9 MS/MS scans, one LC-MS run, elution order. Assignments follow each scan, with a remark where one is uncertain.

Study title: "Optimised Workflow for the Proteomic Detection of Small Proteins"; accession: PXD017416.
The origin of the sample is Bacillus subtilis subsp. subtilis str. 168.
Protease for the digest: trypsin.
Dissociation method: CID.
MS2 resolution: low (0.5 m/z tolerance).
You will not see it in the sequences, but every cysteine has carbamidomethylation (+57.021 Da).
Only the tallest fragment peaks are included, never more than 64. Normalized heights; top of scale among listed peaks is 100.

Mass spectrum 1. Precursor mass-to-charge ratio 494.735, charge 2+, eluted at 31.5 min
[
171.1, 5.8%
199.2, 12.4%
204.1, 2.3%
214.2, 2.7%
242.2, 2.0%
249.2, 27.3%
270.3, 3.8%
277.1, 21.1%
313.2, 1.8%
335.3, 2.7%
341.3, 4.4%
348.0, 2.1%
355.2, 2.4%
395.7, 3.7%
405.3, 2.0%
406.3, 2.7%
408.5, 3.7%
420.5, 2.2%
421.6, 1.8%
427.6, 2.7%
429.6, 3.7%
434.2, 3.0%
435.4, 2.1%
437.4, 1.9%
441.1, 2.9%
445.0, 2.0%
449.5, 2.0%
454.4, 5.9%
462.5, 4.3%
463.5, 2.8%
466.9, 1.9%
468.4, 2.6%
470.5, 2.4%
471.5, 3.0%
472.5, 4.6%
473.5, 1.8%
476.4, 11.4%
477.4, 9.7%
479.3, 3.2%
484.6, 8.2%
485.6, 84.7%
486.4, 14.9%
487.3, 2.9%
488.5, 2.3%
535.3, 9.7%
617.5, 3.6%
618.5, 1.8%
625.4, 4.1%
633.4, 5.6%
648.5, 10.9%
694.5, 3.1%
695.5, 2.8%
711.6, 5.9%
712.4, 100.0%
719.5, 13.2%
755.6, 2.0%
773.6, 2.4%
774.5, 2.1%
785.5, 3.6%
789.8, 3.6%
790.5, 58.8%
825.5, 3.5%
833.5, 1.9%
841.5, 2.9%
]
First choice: YLSEYEGK
Posterior probability: 40%
Measured neutral mass: 987.455 Da
Fragment annotation: y6 at 712.4, parent-H2O^2 at 485.6, a2 at 249.2, b2 at 277.1, y5 at 625.4, b6 at 785.5, y7 at 825.5, y4-NH3 at 479.3, y2 at 204.1

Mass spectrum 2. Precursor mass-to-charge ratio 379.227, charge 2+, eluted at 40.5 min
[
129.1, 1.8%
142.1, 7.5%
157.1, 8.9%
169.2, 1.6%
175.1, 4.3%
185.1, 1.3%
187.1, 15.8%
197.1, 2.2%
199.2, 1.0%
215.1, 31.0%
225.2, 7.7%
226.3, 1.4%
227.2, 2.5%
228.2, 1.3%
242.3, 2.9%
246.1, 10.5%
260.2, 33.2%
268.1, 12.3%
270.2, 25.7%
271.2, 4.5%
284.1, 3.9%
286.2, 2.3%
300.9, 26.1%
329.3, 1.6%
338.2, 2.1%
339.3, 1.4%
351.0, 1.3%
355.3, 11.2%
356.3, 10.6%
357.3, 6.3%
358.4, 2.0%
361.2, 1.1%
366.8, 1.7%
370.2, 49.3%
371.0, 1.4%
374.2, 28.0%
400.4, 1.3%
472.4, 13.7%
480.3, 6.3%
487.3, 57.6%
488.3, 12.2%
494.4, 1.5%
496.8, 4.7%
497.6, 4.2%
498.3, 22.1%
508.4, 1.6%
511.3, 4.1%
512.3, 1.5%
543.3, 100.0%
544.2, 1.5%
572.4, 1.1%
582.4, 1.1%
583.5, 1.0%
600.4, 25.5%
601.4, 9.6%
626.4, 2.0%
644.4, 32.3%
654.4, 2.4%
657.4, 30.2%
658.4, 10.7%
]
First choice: ITAPDLK
Posterior probability: 65%
Measured neutral mass: 756.439 Da
Fragment annotation: y5 at 543.3, parent-H2O^2 at 370.2, y2 at 260.2, y6 at 644.4, b2 at 215.1, b5 at 498.3, a2 at 187.1, y4 at 472.4, b3-H2O at 268.1, a4 at 355.3, b5-H2O at 480.3, b3 at 286.2, b2-H2O at 197.1, y6-H2O at 626.4, y5 iso1 at 544.2

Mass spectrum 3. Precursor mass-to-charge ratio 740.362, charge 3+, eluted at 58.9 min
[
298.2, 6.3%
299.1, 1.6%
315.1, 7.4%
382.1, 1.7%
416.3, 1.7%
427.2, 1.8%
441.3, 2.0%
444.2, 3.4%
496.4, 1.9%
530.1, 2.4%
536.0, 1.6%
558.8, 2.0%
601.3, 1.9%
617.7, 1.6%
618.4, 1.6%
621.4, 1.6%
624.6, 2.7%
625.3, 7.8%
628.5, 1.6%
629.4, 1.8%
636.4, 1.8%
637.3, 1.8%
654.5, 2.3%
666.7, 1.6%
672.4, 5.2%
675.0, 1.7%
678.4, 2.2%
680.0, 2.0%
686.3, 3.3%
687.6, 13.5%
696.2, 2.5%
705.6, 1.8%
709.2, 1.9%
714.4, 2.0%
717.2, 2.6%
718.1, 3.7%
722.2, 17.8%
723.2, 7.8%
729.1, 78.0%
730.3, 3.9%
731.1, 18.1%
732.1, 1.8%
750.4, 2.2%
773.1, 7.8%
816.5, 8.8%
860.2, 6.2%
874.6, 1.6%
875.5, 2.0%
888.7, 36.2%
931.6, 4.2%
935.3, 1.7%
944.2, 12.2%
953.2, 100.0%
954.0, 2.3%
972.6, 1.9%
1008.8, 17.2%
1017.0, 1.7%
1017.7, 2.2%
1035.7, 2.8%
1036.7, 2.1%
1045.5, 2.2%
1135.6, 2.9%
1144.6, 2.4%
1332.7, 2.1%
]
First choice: WQEGSSPNVLENKNPYTQK
Posterior probability: 99%
Calculated mass: 2218.0655 Da; From protein: Benzaldehyde dehydrogenase YfmT (yfmT, O06478); Organism: Bacillus subtilis; Measured neutral mass: 2218.064 Da; Order taken from the database: W1-Q2, P7-K13, N14-K19
Fragment annotation: y17^2 at 953.2, y16^2 at 888.7, y17-H2O^2 at 944.2, y14^2 at 816.5, y13^2 at 773.1, b2 at 315.1, b2-NH3 at 298.2, y15^2 at 860.2, b3 at 444.2, y6 at 750.4

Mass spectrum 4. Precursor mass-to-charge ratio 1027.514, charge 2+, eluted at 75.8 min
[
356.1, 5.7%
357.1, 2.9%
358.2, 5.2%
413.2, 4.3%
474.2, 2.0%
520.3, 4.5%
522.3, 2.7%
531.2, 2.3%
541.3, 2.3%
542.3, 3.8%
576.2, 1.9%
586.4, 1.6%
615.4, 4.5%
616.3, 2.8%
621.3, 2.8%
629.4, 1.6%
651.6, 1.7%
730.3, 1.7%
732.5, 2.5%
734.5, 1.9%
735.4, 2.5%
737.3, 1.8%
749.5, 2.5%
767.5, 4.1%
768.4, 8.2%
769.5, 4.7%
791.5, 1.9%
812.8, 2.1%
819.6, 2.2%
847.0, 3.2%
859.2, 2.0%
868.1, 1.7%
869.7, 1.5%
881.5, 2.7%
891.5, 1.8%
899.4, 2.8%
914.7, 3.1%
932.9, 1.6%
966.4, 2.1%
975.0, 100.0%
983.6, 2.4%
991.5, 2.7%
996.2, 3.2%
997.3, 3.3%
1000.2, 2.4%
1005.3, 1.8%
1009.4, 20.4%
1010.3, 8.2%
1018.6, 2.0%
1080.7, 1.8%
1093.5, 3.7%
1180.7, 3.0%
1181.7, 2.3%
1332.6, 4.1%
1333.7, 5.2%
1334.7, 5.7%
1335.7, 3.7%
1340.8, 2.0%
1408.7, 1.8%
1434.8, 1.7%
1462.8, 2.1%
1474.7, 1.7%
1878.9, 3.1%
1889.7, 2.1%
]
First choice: unidentified
Measured neutral mass: 2053.013 Da

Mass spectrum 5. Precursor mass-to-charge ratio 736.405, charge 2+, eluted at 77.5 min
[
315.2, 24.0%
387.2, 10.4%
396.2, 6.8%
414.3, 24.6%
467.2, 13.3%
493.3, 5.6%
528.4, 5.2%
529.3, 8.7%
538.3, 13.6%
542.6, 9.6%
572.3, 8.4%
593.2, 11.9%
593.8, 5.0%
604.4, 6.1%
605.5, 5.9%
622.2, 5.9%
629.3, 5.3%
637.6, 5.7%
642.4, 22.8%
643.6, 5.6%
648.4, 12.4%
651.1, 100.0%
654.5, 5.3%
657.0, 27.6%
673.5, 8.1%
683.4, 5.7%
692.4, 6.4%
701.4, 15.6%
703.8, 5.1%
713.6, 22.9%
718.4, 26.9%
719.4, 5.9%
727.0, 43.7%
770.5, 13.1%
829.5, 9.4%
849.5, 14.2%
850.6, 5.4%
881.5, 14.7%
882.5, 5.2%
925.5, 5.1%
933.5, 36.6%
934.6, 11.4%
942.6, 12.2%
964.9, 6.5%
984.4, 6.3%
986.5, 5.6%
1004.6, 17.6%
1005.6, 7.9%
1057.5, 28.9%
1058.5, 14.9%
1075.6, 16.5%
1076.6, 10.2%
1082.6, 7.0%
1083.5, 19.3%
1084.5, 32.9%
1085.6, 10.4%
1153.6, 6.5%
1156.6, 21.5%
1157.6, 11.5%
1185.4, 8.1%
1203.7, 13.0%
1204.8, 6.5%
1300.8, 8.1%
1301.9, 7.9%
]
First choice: no confident match
Measured neutral mass: 1470.795 Da

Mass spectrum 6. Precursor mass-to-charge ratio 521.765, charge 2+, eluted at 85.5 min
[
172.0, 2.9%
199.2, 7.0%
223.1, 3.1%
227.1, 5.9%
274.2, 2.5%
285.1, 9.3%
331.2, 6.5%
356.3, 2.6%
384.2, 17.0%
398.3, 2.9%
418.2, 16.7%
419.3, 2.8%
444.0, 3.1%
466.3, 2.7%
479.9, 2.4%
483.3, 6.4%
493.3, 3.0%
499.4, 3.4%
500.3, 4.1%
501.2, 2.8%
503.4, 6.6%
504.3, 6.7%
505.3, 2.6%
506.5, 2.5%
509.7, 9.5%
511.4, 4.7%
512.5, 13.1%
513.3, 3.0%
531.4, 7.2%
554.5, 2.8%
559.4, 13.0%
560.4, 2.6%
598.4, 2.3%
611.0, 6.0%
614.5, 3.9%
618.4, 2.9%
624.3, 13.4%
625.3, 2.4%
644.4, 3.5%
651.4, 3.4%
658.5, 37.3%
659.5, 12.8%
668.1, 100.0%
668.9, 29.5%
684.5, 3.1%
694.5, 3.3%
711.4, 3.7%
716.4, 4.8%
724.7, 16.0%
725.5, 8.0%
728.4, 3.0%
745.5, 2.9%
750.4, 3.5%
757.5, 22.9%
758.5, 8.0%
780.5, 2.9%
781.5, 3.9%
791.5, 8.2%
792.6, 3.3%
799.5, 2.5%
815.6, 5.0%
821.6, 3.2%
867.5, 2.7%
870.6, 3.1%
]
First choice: REIMGHGSR
Posterior probability: 60%
Measured neutral mass: 1041.515 Da
Fragment annotation: y7 at 757.5, a5 at 559.4, y7 iso1 at 758.5, b7 at 781.5

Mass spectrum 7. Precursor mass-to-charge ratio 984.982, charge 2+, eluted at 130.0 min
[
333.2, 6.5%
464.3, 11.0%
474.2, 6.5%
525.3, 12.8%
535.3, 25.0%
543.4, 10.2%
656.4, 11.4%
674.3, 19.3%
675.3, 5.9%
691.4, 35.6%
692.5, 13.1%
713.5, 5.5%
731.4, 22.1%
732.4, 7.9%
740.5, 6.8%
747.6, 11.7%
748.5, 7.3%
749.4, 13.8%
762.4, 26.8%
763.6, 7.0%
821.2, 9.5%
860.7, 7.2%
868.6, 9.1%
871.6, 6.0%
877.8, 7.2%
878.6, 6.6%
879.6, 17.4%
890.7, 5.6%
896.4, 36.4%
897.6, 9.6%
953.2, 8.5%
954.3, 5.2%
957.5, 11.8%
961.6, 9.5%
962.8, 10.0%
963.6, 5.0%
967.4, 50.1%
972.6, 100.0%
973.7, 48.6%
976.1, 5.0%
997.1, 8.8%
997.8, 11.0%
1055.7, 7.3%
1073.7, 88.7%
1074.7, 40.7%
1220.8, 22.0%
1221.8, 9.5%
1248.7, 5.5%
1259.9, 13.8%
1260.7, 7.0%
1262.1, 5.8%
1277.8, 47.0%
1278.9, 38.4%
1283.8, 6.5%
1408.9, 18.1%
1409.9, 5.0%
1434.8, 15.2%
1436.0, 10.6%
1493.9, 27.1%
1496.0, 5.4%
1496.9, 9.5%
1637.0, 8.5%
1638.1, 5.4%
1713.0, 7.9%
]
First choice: unassigned
Measured neutral mass: 1967.949 Da

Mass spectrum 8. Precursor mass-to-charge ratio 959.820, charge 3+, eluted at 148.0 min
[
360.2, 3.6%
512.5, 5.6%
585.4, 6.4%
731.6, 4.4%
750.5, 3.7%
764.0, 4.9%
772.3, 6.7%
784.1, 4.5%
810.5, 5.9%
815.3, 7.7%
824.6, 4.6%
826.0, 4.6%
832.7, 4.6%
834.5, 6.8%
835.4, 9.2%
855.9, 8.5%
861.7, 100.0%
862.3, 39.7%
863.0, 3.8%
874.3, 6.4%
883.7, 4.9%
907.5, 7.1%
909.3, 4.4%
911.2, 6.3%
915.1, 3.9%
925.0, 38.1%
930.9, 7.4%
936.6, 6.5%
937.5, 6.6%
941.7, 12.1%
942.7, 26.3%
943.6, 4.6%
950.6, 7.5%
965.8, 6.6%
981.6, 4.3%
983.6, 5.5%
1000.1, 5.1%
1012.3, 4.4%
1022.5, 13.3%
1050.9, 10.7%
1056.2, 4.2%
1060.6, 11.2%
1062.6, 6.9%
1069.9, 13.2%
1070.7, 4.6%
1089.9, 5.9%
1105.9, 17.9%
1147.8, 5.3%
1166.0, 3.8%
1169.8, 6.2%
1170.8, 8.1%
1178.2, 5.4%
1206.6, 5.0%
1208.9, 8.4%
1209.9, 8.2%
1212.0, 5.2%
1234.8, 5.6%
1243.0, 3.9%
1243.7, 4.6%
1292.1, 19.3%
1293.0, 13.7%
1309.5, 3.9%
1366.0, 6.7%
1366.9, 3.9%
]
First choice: unidentified
Measured neutral mass: 2876.438 Da

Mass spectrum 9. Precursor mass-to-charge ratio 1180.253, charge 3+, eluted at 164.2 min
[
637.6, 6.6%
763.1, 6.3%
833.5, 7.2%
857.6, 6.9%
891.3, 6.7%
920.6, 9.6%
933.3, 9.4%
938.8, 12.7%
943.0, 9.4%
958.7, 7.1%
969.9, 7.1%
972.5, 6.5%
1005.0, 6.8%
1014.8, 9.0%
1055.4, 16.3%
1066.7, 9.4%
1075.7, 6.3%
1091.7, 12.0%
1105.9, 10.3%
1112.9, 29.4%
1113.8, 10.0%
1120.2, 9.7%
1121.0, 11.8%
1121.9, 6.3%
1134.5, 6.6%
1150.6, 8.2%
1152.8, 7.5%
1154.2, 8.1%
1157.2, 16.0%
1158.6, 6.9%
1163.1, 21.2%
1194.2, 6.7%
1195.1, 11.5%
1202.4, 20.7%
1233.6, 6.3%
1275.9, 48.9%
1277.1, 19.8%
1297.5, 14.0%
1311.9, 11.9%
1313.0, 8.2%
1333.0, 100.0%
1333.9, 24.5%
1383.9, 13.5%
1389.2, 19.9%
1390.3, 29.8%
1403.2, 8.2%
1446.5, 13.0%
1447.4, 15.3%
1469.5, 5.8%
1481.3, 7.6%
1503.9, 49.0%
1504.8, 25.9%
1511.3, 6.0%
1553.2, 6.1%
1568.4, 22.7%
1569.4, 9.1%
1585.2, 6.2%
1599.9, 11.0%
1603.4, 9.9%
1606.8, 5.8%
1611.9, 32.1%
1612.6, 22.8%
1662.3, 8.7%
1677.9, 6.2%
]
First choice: no confident match
Measured neutral mass: 3537.737 Da